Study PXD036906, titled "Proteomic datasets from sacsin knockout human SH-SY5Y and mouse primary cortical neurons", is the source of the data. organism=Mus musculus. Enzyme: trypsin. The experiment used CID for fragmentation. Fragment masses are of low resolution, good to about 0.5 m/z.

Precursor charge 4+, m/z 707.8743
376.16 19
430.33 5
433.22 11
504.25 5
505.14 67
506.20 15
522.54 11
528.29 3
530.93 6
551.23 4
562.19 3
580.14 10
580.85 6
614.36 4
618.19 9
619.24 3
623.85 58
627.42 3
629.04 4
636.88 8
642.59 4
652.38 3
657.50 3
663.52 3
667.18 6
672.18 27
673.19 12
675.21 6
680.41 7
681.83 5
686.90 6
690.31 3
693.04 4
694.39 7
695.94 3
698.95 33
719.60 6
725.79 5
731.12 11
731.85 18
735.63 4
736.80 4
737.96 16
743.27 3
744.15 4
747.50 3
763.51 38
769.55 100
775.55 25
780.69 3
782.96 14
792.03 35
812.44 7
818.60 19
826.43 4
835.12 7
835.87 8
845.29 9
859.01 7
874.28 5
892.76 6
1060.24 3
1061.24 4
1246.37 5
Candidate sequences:
1. (+229.16)-EQMIQGQDSPEPDQLLATLEK(+229.16), confident
Elemental formula: C116[13C]8H204N28[15N]2O42S | Theoretical neutral mass: 2827.4679 Da | Mass error: +0.1 ppm | Share of listed intensity explained: 38% | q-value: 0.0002 | Taxon: Mus musculus | Measured neutral mass: 2827.468 Da | Order not fixed by the main ion series: E1-I4, Q5-Q7, E11-L19
Ions assigned:
  505.14 y2
  623.85 b9 2+
  792.03 y12 2+
  672.18 b10 2+
  376.16 y1
  506.20 y2 M+1
  782.96 y12-H2O 2+
  731.12 b4
  580.14 b8 2+
  618.19 y3 or b3
  835.87 y13 2+
  892.76 y14 2+
  1246.37 b9
  743.27 y11 2+